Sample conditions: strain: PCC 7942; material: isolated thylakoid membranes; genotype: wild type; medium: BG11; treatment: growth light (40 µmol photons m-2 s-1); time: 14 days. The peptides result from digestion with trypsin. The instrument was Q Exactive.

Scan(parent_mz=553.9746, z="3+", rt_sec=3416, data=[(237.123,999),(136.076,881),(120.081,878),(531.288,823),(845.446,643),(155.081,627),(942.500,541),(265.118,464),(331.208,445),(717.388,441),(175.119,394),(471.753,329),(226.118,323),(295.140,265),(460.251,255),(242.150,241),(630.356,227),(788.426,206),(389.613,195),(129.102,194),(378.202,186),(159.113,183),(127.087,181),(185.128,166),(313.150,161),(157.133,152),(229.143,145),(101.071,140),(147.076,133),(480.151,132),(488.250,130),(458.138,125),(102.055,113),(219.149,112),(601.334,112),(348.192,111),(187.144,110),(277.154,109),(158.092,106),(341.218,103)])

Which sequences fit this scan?
* TYLALGVPGASVAEGVR 0.99

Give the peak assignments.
[(102.06, "immonium E"), (127.09, "PG-CO internal"), (136.08, "immonium Y"), (155.08, "PG internal"), (157.13, "LA-CO internal"), (158.09, "y1-NH3"), (175.12, "y1"), (185.13, "LA internal"), (226.12, "PGA internal"), (237.12, "a2"), (242.15, "ALG internal"), (265.12, "b2"), (277.15, "YL internal"), (313.15, "PGAS internal"), (331.21, "y3"), (341.22, "ALGV internal"), (348.19, "YLA internal"), (378.20, "b3"), (460.25, "y4"), (471.75, "y10²⁺"), (531.29, "y5"), (601.33, "b6-H2O"), (630.36, "y6"), (717.39, "y7"), (788.43, "y8"), (845.45, "y9"), (942.50, "y10")]

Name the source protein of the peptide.
C-phycocyanin beta subunit (cpcB1, P06539), residues 117 to 133; it is shared, with other genes numbering 1.

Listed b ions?
b2 and b3.

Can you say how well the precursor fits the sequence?
Error in ppm: +1.7 (calculated m/z 553.9737).